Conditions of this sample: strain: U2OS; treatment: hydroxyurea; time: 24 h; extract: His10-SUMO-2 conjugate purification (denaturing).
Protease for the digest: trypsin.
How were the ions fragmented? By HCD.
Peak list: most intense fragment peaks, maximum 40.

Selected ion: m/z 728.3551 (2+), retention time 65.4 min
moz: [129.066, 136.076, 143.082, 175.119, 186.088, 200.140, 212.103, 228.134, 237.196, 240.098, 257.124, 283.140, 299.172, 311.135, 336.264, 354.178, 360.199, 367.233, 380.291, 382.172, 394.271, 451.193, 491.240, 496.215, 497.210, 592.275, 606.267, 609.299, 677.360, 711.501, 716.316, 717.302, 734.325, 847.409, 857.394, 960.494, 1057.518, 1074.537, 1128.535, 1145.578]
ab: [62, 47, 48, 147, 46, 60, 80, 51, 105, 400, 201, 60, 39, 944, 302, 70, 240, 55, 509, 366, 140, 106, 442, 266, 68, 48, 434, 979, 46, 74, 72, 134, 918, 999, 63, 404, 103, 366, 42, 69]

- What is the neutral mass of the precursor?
  1454.696 Da, where the mass equals 2 times (m/z − 1.00728).

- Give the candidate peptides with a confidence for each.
  [Gln->pyro-Glu]-QQAANLLQDMGQR, almost certain

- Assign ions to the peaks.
  143.082 → internal AA
175.119 → y1+
186.088 → internal AN
200.140 → internal NL-CO
212.103 → a2+
228.134 → internal NL
240.098 → b2+
257.124 → internal AAN
283.140 → a3+
299.172 → internal ANL
311.135 → b3+
354.178 → a4+
360.199 → y3+
382.172 → b4+
491.240 → y4+
496.215 → b5+
592.275 → b6-NH3+
606.267 → y5+
609.299 → b6+
716.316 → y6-H2O+
717.302 → y6-NH3+
734.325 → y6+
847.409 → y7+
960.494 → y8+
1057.518 → y9-NH3+
1074.537 → y9+
1145.578 → y10+

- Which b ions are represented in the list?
  b2, b3, b4, b5 and b6.

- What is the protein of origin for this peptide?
  Cyclin-T1 (CCNT1, O60563), residues 39 to 51.

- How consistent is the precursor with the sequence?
  The error is +1.4 ppm relative to the theoretical m/z of 728.3541.

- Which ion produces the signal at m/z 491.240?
  At m/z 491.240: y4+, corresponding to the last 4 residues (MGQR), charge 1+.